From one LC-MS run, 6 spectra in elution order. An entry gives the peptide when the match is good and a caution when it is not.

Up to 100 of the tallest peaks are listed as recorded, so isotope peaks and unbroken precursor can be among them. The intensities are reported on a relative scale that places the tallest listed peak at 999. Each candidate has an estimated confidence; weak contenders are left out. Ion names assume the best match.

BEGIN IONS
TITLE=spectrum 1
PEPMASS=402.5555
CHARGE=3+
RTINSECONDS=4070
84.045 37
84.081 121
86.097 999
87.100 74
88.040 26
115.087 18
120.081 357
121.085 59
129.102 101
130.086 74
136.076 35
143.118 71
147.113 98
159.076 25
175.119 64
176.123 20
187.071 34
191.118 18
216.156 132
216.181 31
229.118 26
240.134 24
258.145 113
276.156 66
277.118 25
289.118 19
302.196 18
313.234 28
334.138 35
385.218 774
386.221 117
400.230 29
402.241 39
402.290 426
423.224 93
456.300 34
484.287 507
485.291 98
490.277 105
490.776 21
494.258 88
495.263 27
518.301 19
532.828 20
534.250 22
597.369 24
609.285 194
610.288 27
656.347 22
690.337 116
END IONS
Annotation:
147.11,y1 +K
276.16,y2 +Q(+0.98)
423.22,y3 +F
494.26,y4 +A
609.29,y5 +D
385.22,b3 +RLD
484.29,b4 +V
597.37,b5 +L
129.10,y1-H2O
130.09,y1-NH3
258.15,y2-H2O
159.08,int(DA-CO)
187.07,int(DA)
229.12,int(LD)
277.12,int(FQ(+0.98))
334.14,int(DAF)
84.08,Imm-K-NH3
86.10,Imm-L/I
88.04,Imm-D
120.08,Imm-F
87.10,Imm-L/I iso1
121.09,Imm-F iso1
386.22,b3 iso1
485.29,b4 iso1
495.26,y4 iso1
610.29,y5 iso1
Proposed peptide: RLDVLDAFQ(+0.98)K [firm, 99%]

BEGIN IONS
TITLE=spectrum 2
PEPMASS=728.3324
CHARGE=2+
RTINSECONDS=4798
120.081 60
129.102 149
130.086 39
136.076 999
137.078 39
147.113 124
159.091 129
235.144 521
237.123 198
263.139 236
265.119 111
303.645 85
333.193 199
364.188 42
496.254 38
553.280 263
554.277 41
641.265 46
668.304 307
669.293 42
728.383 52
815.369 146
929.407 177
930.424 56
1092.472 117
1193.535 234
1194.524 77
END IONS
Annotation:
147.11,y1 +K
333.19,y2 +W
496.25,y3 +Y
553.28,y4 +G
668.30,y5 +N(+0.98)
815.37,y6 +F
929.41,y7 +N
1092.47,y8 +Y
1193.54,y9 +T
263.14,b2 +VY
364.19,b3 +T
129.10,y1-H2O
130.09,y1-NH3
235.14,a2
237.12,int(YT-CO)
265.12,int(YT)
120.08,Imm-F
136.08,Imm-Y
159.09,Imm-W
137.08,Imm-Y iso1
Proposed peptide: VYTYNFN(+0.98)GYWK [firm, 99%]

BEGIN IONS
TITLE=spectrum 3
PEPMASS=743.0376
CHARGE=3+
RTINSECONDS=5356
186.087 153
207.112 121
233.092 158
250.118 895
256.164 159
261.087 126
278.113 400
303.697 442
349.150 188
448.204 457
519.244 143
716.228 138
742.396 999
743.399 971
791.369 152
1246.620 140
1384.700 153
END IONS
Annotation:
448.20,y4
519.24,y5 +A
1246.62,y11
791.37,y14++ +PTH
278.11,b2 +NY
349.15,b3 +A
261.09,b2-NH3
250.12,a2
256.16,int(AAI)
Proposed peptide: NYAAILPTHEEGWLLAN(+0.98)GEK [good, 85%]

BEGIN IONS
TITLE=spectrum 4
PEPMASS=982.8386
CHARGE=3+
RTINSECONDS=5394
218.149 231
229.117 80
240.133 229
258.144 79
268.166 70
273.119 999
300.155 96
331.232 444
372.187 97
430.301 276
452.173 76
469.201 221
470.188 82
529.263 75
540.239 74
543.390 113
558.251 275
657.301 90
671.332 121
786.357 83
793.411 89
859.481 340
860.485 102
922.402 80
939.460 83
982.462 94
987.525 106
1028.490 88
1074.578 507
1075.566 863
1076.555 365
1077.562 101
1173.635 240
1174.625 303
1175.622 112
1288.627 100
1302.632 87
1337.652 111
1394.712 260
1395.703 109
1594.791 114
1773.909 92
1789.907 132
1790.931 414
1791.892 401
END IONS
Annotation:
218.15,y2 +AK
331.23,y3 +L
430.30,y4 +V
543.39,y5 +L
859.48,y8 +NSD
1075.57,y10 +SQ(+0.98)
1174.63,y11 +V
1394.71,y13 +GY
1594.79,y15 +AE
1790.93,y17 +PV
273.12,b3 +SGQ
372.19,b4 +V
558.25,b6 +DA
671.33,b7 +I
786.36,b8 +D
1028.49,b10 +LE
1773.91,y17-NH3
469.20,b5-H2O
470.19,b5-NH3
540.24,b6-H2O
229.12,int(ID)
240.13,int(EK-H2O)
258.14,int(EK)
268.17,int(PVA)
300.16,int(DAI)
860.49,y8 iso1
1175.62,y11 iso1
Proposed peptide: SGQVDAIDLEKPVAEGYVSQ(+0.98)NSDLVLAK [good, 85%]

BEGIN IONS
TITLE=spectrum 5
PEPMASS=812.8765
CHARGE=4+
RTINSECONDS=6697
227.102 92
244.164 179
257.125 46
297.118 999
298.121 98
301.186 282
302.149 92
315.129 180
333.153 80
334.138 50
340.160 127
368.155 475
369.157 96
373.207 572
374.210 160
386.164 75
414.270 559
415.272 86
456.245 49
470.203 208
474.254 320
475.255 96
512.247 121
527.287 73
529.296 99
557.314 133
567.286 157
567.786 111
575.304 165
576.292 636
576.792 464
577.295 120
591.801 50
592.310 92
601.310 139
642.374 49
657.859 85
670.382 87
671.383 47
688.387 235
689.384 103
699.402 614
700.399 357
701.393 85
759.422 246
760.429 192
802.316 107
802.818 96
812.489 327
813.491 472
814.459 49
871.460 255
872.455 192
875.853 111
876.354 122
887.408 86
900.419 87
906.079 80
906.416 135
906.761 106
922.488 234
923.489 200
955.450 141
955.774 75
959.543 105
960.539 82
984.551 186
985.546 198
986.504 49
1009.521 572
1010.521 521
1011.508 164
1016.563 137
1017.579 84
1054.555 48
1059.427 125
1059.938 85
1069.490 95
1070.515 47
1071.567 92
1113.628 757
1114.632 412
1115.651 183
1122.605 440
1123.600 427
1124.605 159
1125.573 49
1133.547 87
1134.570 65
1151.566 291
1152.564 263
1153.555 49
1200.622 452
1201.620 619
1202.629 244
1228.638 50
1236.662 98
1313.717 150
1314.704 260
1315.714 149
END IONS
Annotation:
244.16,y2 +PK
301.19,y3 +G
414.27,y4 +I
529.30,y5 +D
642.37,y6 +L
699.40,y7 +G
959.54,y9 +FL
1016.56,y10 +G
1113.63,y11 +P
557.31,y11++
1228.64,y12 +D
955.45,y19++
1133.55,y22++ +EVK
906.08,y26+++
315.13,b3 +EAN
386.16,b4 +A
297.12,b3-H2O
368.16,b4-H2O
1059.43,b20-H2O++
257.13,int(ANA)
302.15,int(PGF)
333.15,int(NAF)
334.14,int(FAD)
298.12,b3-H2O iso1
369.16,b4-H2O iso1
415.27,y4 iso1
700.40,y7 iso1
906.42,y26+++ iso1
960.54,y9 iso1
1059.94,b20-H2O++ iso1
1114.63,y11 iso1
Proposed peptide: EANAFADYTEVKDTEGAAVDPGFLGLDIGPK with a calcium ion in place of two protons (+37.947 Da); the site is not settled [good, 90%]

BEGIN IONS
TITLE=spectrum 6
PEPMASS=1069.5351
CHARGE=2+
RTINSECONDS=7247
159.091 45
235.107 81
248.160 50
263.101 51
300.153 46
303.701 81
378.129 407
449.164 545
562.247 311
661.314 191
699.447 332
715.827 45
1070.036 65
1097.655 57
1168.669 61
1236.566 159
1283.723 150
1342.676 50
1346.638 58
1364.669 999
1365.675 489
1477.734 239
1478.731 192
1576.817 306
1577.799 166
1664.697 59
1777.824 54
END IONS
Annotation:
248.16,y2 +TK
1364.67,y12
1477.73,y13 +I
1576.82,y14 +V
263.10,b2 +DF
378.13,b3 +D
449.16,b4 +A
562.25,b5 +I
661.31,b6 +V
1777.82,b16
1346.64,y12-H2O
235.11,a2
300.15,int(DAI)
1365.68,y12 iso1
1478.73,y13 iso1
Proposed peptide: DFDAIVIPGYYTETGLITK with a sodium ion in place of a proton (+21.982 Da); the site is not settled [tentative, 40%]

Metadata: The material is from Streptococcus mutans serotype C. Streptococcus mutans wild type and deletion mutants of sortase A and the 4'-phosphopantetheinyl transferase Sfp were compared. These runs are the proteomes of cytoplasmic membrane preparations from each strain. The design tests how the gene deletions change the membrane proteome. Sample details: material: cytoplasmic membrane; medium: Terleckyj defined medium; genotype: srtA deletion. Digestion protease: trypsin. Tandem mass spectra were obtained on Q Exactive HF.